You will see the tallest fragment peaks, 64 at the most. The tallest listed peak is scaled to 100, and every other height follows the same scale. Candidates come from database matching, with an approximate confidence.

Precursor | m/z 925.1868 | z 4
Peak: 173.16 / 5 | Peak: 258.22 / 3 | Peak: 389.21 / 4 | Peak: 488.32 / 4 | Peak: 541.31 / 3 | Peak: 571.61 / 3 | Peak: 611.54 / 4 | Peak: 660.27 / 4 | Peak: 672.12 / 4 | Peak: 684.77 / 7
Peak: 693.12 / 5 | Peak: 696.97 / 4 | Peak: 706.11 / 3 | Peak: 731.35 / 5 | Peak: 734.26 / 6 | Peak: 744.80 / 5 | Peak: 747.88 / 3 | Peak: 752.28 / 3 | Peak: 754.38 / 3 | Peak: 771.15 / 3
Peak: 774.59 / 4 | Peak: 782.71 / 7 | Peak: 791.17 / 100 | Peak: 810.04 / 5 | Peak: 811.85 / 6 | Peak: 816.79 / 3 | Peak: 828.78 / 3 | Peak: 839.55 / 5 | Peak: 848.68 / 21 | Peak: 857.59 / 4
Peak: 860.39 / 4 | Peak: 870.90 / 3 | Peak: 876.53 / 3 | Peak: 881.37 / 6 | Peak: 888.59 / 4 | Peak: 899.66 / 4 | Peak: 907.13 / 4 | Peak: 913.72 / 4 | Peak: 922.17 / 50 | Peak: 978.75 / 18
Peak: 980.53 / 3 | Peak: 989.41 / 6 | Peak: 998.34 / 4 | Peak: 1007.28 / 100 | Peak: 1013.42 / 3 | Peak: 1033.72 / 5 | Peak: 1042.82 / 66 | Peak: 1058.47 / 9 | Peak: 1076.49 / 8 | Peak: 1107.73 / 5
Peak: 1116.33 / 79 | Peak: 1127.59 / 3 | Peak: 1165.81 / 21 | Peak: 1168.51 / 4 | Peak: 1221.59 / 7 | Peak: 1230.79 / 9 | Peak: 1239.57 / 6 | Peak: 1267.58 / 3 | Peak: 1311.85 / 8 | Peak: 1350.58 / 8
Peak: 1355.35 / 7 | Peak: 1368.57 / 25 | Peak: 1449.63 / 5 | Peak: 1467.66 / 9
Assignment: TVGMVAGDEESYEVFAGLFDPVIEERHNGYNPR
Confidence: 99%
Mods: none | Calculated mass: 3696.7155 Da | Error: +0.7 ppm | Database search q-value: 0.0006 | Source protein: Creatine kinase U-type, mitochondrial (CKMT1A, A0ABM5EZ09) | Species: Pogona vitticeps | Order not fixed by the main ion series: T1-G3, A6-D8, P21-R33
Annotation: 173.16 is a2, 258.22 is b3, 389.21 is b4, 488.32 is b5, 541.31 is b6-H2O, 731.35 is b8, 791.17 is y13(2+), 848.68 is y14(2+), 860.39 is b9, 922.17 is y15(2+), 978.75 is y16(2+), 989.41 is b10, 1007.28 is y17(2+), 1042.82 is y18(2+), 1058.47 is b11-H2O, 1076.49 is b11, 1116.33 is y19(2+), 1165.81 is y20(2+), 1239.57 is b12, 1311.85 is y22(2+), 1350.58 is b13-H2O, 1355.35 is y23(2+), 1368.57 is b13, 1449.63 is b14-H2O, 1467.66 is b14

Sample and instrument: The sample was prepared from Pogona vitticeps. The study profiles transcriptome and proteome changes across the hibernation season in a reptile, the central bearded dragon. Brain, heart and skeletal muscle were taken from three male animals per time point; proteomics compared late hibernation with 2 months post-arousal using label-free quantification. Digested with trypsin. Instrument used: Orbitrap Fusion Lumos. Low-resolution MS/MS; allow 0.5 m/z on fragment masses.